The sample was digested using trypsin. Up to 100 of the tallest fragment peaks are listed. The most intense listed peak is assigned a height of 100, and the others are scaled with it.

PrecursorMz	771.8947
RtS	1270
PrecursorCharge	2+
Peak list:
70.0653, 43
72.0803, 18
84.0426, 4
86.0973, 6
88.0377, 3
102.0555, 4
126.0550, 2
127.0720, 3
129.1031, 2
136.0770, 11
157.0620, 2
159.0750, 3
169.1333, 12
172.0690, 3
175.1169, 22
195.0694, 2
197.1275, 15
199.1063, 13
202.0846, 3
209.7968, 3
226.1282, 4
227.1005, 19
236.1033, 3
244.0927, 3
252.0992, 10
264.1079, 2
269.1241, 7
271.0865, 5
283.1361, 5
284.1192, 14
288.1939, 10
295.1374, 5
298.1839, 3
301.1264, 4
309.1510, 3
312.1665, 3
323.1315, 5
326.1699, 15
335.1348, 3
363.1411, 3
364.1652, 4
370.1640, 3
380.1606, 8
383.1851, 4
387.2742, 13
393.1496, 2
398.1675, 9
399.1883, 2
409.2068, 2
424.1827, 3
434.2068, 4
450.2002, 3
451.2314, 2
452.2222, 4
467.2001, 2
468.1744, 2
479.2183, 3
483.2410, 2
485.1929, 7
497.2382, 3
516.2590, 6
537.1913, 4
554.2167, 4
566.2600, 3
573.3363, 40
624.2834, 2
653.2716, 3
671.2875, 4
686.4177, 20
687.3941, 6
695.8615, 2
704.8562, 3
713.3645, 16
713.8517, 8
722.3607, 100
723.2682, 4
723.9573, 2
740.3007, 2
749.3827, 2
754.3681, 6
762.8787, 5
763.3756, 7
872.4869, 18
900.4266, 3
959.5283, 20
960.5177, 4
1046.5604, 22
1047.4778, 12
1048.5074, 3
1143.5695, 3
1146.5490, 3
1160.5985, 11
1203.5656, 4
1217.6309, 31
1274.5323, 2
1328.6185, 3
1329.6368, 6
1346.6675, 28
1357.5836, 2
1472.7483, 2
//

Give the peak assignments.
70.0653 (imm. P) | 72.0803 (imm. V) | 84.0426 (imm. E-H2O) | 86.0973 (imm. L/I) | 102.0555 (imm. E) | 169.1333 (a2) | 172.0690 (int(GN)) | 175.1169 (y1) | 197.1275 (b2) | 199.1063 (int(PE-CO)) | 202.0846 (int(NS)) | 227.1005 (int(PE)) | 284.1192 (int(PEG)) | 288.1939 (y2) | 298.1839 (a3) | 326.1699 (b3) | 383.1851 (b4) | 387.2742 (y3) | 398.1675 (int(PEGN)) | 479.2183 (b5-H2O) | 485.1929 (int(PEGNS)) | 497.2382 (b5) | 566.2600 (b6-H2O) | 573.3363 (y5) | 653.2716 (b7-H2O) | 671.2875 (b7) | 686.4177 (y6) | 713.3645 (y13-H2O(2+)) | 713.8517 (y13-NH3(2+)) | 722.3607 (y13(2+)) | 762.8787 (precursor-H2O(2+)) | 763.3756 (precursor-NH3(2+)) | 872.4869 (y7) | 959.5283 (y8) | 960.5177 (y8 13C) | 1046.5604 (y9) | 1143.5695 (y10-NH3) | 1160.5985 (y10) | 1217.6309 (y11) | 1328.6185 (y12-H2O) | 1329.6368 (y12-NH3) | 1346.6675 (y12)

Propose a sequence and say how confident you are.
VPEGNSSWLGEVIR (0.99)

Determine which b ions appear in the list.
b2, b3, b4, b5 and b7.

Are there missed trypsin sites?
Count: 0.

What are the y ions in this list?
y1, y2, y3, y5, y6, y7, y8, y9, y10, y11, y12 and y13.